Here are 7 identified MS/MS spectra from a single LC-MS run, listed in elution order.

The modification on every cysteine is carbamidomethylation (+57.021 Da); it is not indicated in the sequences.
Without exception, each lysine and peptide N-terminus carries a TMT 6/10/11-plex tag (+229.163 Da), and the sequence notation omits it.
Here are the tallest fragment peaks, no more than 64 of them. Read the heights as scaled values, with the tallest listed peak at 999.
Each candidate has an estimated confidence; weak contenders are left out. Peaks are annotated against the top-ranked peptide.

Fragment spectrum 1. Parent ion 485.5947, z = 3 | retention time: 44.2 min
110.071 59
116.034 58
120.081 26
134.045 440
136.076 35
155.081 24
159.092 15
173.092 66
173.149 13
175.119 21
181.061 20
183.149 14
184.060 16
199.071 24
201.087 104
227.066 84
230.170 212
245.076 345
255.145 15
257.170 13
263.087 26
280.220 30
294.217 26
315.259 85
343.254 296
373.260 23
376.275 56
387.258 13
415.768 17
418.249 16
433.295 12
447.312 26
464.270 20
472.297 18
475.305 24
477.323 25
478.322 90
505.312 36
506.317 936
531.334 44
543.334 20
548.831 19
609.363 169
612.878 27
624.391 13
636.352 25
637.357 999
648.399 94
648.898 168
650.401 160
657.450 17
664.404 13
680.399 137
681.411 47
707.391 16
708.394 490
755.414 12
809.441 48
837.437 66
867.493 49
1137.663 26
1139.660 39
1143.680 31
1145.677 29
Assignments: 175.119 y_1, 343.254 b_1, 472.297 b_2, 543.334 b_3, 755.414 b_5, 255.145 y_2-17, 315.259 a_1, 230.170 intact tag
Best candidate: LEAPDADELPR
Estimated probability: 90%
Alternatives: none close
Monoisotopic mass: 1453.7616 Da

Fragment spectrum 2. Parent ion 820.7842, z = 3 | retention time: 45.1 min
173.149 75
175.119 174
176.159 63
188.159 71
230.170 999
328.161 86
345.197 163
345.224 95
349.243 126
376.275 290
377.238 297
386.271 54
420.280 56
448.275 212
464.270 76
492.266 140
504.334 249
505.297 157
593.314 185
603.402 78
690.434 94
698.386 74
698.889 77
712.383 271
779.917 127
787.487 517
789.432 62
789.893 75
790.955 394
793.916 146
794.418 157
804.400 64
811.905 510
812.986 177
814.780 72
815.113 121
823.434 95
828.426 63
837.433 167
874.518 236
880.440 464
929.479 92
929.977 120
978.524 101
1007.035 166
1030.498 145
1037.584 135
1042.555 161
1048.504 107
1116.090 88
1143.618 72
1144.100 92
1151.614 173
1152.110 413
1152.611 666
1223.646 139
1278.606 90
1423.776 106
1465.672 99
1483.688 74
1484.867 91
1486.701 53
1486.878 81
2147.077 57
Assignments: 376.275 y_1, 504.334 y_2, 603.402 y_3, 690.434 y_4, 787.487 y_5, 874.518 y_6, 1037.584 y_7, 1223.646 y_9, 790.955 y_10^2, 978.524 y_13^2, 1007.035 y_14^2, 1042.555 y_15^2, 377.238 b_1, 448.275 b_2, 505.297 b_3, 880.440 b_6, 712.383 b_9^2, 793.916 b_10^2, 837.433 b_11^2, 929.479 b_13^2, 828.426 b_11-18^2, 349.243 a_1, 420.280 a_2, 814.780 precursor-18^3, 815.113 precursor-17^3, 230.170 intact tag, 794.418 b_10^2+i, 929.977 b_13^2+i
Best candidate: FAGPYDKGEYSPSVQK
Estimated probability: 99%
Alternatives: none close
Monoisotopic mass: 2459.3305 Da

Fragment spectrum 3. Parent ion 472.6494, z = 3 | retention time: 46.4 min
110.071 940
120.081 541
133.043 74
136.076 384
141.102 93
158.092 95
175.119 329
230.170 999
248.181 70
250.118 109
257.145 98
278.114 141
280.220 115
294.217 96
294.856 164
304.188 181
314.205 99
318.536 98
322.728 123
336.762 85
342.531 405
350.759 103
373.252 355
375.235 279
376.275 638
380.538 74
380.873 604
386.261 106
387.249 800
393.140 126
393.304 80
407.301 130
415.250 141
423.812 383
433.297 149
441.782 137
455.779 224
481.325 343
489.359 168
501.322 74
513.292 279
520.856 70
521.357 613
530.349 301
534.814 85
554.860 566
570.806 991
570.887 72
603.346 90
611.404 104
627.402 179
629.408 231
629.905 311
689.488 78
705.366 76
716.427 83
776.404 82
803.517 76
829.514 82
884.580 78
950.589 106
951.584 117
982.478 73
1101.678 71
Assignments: 175.119 y_1, 375.235 y_3, 603.346 y_5, 716.427 y_6, 829.514 y_7, 294.217 b_1^2, 350.759 b_2^2, 407.301 b_3^2, 521.357 b_5^2, 570.887 b_6^2, 158.092 y_1-17, 230.170 intact tag
Best candidate: KLIIDVTR
Estimated probability: 90%
Alternatives: none close
Monoisotopic mass: 1414.9277 Da

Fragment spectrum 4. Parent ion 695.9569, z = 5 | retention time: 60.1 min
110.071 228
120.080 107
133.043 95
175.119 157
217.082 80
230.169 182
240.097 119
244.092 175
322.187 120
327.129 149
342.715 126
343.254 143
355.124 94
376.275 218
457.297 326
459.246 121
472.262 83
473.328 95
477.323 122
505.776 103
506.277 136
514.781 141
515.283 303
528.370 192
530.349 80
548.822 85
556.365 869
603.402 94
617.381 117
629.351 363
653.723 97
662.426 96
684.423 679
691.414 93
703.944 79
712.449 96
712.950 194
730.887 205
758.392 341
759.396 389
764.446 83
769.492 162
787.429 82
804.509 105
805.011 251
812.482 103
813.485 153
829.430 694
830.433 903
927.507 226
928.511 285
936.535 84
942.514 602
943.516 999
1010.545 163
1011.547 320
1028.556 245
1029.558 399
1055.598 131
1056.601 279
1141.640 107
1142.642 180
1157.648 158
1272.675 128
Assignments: 376.275 y_1, 473.328 y_2, 530.349 y_3, 617.381 y_4, 764.446 y_5, 730.887 b_11^2, 787.429 b_12^2, 943.516 b_6-17, 472.262 b_6-17^2, 120.080 Imm-F, 133.043 Imm-C(cam), 230.169 intact tag
Best candidate: YRLPSNVDQSALSCSLSADGM[+15.9949]LTFSGPK
Estimated probability: 90%
Alternatives: none close
Monoisotopic mass: 3474.7529 Da
Probable second peptide in the scan: IGGVQQDTILAEGLHFR (3+), giving 175.119 y_1, 322.187 y_2, 457.297 b_3, 459.246 y_3, 556.365 b_4, 629.351 y_5, 684.423 b_5, 758.392 y_6, 812.482 b_6, 829.430 y_7, 927.507 b_7, 942.514 y_8, 1028.556 b_8, 1055.598 y_9, 1141.640 b_9

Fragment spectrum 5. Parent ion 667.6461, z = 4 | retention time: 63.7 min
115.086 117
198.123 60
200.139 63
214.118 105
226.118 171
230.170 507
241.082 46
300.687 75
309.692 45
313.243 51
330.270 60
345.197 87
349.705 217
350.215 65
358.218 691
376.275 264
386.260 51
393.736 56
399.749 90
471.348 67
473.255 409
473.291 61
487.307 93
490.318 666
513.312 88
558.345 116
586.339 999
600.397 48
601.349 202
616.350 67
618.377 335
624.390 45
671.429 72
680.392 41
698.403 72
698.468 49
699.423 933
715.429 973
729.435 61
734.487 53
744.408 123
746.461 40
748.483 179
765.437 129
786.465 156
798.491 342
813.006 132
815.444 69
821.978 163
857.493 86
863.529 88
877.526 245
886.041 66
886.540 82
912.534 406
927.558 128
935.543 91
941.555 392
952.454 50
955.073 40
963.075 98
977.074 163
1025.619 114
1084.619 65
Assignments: 376.275 y_1, 490.318 y_2, 618.377 y_3, 309.692 y_3^2, 715.429 y_4, 358.218 y_4^2, 786.465 y_5, 393.736 y_5^2, 765.437 y_9^2, 821.978 y_10^2, 935.543 y_12^2, 345.197 b_1, 473.255 b_2, 586.339 b_3, 699.423 b_4, 798.491 b_5, 912.534 b_6, 1025.619 b_7, 748.483 b_9^2, 813.006 b_10^2, 877.526 b_11^2, 941.555 b_12^2, 977.074 b_13^2, 473.291 y_2-17, 601.349 y_3-17, 698.403 y_4-17, 349.705 y_4-17^2, 558.345 a_3, 671.429 a_4, 198.123 internal PQ-28, 214.118 internal VN, 226.118 internal PQ, 471.348 internal LK, 487.307 internal KE, 616.350 internal KEE, 729.435 internal LKEE, 744.408 internal KEEQ, 230.170 intact tag
Best candidate: DQLIVNLLKEEQAPQNK
Estimated probability: 99%
Alternatives: none close
Monoisotopic mass: 2666.5576 Da

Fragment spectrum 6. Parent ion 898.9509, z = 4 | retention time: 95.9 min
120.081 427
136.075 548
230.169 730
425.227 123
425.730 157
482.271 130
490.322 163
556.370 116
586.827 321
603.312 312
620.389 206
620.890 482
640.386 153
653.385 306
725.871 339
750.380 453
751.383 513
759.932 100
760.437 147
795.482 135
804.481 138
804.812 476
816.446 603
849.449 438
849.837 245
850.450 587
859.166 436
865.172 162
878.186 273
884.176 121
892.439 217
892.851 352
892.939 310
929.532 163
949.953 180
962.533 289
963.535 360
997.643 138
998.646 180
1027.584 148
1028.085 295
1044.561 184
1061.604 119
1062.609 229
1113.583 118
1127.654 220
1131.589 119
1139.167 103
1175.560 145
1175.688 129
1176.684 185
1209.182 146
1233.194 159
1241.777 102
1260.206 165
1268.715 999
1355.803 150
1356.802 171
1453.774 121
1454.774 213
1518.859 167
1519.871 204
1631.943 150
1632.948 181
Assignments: 586.827 y_10^2, 725.871 y_12^2, 892.439 y_15^2, 949.953 y_16^2, 490.322 b_2, 653.385 b_3, 816.446 b_4, 929.532 b_5, 1044.561 b_6, 1131.589 b_7, 1113.583 b_7-18, 120.081 Imm-F, 136.075 Imm-Y, 230.169 intact tag, 892.939 y_15^2+i
Best candidate: IFYYIDSLSYTVDAFDYDLQTGQISNRR
Estimated probability: 90%
Alternatives: none close
Monoisotopic mass: 3591.7725 Da
Probable second peptide in the scan: GMGGAFVLVLYDEIKKYT (3+), giving 603.312 b_5, 640.386 y_3, 750.380 b_6, 849.449 b_7, 962.533 b_8, 997.643 y_4, 1061.604 b_9

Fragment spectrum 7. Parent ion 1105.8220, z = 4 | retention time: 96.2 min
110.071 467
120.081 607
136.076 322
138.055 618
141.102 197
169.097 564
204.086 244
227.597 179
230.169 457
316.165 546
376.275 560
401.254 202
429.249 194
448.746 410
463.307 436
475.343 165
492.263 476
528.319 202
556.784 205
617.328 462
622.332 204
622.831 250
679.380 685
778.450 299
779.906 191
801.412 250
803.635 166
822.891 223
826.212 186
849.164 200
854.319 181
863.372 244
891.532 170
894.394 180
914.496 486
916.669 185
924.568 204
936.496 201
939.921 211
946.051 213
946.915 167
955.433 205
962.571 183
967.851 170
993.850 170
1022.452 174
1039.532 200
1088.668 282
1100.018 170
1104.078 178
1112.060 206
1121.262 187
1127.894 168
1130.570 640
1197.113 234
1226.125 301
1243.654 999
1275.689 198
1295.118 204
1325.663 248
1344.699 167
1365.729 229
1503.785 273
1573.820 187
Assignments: 376.275 y_1, 463.307 y_2, 679.380 y_4, 778.450 y_5, 891.532 y_6, 962.571 y_7, 1365.729 y_11, 1573.820 y_13, 1112.060 y_19^2, 1197.113 y_21^2, 1325.663 y_24^2, 617.328 b_3, 801.412 b_5, 914.496 b_6, 1130.570 b_8, 1243.654 b_9, 316.165 internal PAF, 429.249 internal LPAF, 528.319 internal PAFLV, 110.071 Imm-H, 120.081 Imm-F, 230.169 intact tag
Best candidate: LCNPSLSELPAFLVAEGGLNSGFMIAHCTAAALVSESK
Estimated probability: 90%
Alternatives: none close
Monoisotopic mass: 4419.2682 Da

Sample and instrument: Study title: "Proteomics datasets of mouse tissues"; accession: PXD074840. organism=Mus musculus. Tissue-resolved proteome and N-glycoproteome atlas of adult male and female C57BL/6N mice across many tissues. Each tissue was analysed as a TMT 11-plex set of five males and five females plus a pooled reference. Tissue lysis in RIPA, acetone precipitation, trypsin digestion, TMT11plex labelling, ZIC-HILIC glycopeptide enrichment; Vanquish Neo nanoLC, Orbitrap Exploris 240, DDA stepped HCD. Conditions of this sample: strain: C57BL/6N; sex: male and female mixed in TMT set. The proteins underwent trypsin digestion. Acquisition: HCD on Orbitrap Exploris 240.